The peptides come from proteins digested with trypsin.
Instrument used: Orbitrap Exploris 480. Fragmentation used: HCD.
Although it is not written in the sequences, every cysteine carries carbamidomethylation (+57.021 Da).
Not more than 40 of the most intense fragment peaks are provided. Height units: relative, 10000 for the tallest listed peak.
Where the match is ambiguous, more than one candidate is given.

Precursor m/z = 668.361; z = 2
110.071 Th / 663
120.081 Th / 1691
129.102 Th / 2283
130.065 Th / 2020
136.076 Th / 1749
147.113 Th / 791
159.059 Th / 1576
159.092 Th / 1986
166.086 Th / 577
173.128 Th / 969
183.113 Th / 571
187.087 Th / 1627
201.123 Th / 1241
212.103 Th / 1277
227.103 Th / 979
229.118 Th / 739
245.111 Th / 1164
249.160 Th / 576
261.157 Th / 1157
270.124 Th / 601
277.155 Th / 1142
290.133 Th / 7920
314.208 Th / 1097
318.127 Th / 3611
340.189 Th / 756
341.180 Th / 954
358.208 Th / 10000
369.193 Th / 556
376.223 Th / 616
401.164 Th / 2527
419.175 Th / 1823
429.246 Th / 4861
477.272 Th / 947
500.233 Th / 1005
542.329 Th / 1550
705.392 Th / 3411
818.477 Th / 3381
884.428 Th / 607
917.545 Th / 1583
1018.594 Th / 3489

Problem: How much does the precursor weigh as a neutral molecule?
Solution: It comes to 1334.707 Da, via (m/z − 1.00728) × 2.

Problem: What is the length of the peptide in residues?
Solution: Number of residues: 11.

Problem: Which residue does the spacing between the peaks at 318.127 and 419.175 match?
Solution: Spacing 101.048 -> threonine (T), residue mass 101.048.

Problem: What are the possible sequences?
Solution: MWTVIYIAPNK
Reliability: confident

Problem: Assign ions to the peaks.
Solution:
358.21,y3
290.13,a2
429.25,y4
318.13,b2
1018.59,y9
705.39,y6
818.48,y7
401.16,b3-H2O
129.10,y1-H2O
159.09,imm W
419.18,b3
136.08,imm Y
917.55,y8
542.33,y5
212.10,internal-PN
201.12,internal-TV
261.16,y2
277.16,internal-IY
314.21,internal-TVI
500.23,b4-H2O
173.13,internal-TV-CO
341.18,y3-NH3
477.27,internal-TVIY
147.11,y1
376.22,internal-VIY
249.16,internal-IY-CO
183.11,internal-TV-H2O

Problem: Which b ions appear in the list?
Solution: b2 and b3.

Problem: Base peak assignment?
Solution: That's y3 at m/z 358.208, in other words the last 3 residues (PNK), charge 1+.

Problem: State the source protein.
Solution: Glutamate decarboxylase (GQ588_09255, A0A857DIP3), residues 1 to 11.

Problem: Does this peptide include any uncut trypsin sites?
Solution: There are none.